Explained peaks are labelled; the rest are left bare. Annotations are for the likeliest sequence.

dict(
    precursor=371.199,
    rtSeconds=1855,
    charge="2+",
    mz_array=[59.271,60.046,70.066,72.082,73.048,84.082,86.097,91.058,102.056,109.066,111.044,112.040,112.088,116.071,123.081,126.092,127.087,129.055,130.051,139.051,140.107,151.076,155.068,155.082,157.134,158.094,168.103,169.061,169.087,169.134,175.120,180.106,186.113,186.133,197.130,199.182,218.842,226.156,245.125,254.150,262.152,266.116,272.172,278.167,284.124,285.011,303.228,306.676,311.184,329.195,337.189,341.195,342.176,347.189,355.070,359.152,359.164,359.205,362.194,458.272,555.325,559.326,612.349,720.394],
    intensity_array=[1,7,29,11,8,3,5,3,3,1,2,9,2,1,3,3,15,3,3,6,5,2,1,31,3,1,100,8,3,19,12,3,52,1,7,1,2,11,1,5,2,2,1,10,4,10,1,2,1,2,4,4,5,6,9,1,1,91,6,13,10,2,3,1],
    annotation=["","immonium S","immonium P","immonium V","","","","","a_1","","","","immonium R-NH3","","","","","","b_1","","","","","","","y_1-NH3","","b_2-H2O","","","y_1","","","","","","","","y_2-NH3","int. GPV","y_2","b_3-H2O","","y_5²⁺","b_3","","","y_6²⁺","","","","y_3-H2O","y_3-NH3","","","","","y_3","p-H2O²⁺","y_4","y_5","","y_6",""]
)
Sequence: (+42.01)-SGPVPSR
How sure: almost certain
Mods: acetylation on the N-terminus
Chemical formula: C31H52N10O11
Explained intensity: 41%
Cleavages seen: 6 of 6
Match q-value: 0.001
Precursor neutral mass: 740.383 Da
Order not shown by the fragments: none

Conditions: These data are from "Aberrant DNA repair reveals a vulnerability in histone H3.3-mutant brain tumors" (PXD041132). The sample analysed here came from Homo sapiens. The study asks how pediatric glioma histone H3.3 mutations (K27M, G34R, G34V) affect histone modifications alongside aberrant DNA repair. U2OS cells expressing SNAP-tagged wild-type or mutant H3.3 were extracted, and histone bands were profiled for post-translational modifications by label-free LC-MS/MS, with solvent blanks included. Experimental condition: strain: U2OS; material: cells (histone gel bands from total extract). The peptides result from digestion with trypsin. Spectra were acquired by HCD fragmentation; the instrument was Q Exactive HF.